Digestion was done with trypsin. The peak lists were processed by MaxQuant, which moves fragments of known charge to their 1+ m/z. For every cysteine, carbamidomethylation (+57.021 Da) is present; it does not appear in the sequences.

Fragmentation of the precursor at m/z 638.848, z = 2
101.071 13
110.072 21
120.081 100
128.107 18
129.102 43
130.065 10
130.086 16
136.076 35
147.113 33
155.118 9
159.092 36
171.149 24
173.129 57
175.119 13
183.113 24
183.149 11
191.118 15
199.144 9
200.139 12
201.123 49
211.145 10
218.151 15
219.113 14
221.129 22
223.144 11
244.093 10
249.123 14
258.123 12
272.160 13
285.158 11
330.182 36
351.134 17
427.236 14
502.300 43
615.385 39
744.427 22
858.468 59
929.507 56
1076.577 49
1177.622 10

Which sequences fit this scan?
  VTFANEIGNIAK	confident, 99%

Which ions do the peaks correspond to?
147.113 [y1], 218.151 [y2], 502.300 [y5], 615.385 [y6], 744.427 [y7], 858.468 [y8], 929.507 [y9], 1076.577 [y10], 1177.622 [y11], 201.123 [b2], 129.102 [y1-H2O], 130.086 [y1-NH3], 200.139 [y2-H2O], 183.113 [b2-H2O], 330.182 [b3-H2O], 173.129 [a2], 191.118 [int(FA-CO)], 219.113 [int(FA)], 221.129 [int(TF-CO)], 244.093 [int(NE)], 249.123 [int(TF)], 285.158 [int(IGN)], 120.081 [imm(F)]

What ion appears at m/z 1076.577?
At m/z 1076.577 the ion is y10, which denotes the last 10 residues (FANEIGNIAK), charge 1+.